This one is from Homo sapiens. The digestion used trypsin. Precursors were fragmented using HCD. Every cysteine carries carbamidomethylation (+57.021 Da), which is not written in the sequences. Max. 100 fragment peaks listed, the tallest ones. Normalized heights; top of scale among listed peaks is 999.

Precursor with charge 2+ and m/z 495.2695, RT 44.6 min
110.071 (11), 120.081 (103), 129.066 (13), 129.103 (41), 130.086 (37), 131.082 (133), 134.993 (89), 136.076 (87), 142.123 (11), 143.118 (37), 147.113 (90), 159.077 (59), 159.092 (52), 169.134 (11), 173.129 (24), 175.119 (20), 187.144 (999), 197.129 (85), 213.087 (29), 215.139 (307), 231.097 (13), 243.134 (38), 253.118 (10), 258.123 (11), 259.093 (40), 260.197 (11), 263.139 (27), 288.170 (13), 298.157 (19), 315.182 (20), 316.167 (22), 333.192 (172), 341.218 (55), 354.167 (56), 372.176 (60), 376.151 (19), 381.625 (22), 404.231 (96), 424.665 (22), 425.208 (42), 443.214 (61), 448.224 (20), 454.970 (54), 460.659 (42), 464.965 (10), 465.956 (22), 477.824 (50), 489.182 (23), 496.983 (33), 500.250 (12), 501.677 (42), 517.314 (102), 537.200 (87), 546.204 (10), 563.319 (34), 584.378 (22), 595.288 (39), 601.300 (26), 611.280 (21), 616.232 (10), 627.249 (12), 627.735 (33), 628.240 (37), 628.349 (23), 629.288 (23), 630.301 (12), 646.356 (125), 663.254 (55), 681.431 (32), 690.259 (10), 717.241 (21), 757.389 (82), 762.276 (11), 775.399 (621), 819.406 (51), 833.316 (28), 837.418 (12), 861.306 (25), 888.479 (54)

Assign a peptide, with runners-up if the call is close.
TLEELAWK, confident, 99%

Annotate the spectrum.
[(129.103, "y(1)-H2O"), (130.086, "y(1)-NH3"), (147.113, "y(1)"), (159.092, "immonium W"), (187.144, "a(2)"), (197.129, "b(2)-H2O"), (215.139, "b(2)"), (231.097, "internal EE-CO"), (243.134, "internal LE"), (258.123, "internal AW"), (259.093, "internal EE"), (315.182, "y(2)-H2O"), (316.167, "y(2)-NH3"), (333.192, "y(2)"), (354.167, "internal LEE-H2O"), (372.176, "internal LEE"), (404.231, "y(3)"), (443.214, "internal EELA"), (500.250, "internal ELAW"), (517.314, "y(4)"), (628.349, "y(5)-H2O"), (646.356, "y(5)"), (757.389, "y(6)-H2O"), (775.399, "y(6)"), (888.479, "y(7)")]

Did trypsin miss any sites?
None were missed.

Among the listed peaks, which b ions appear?
b2.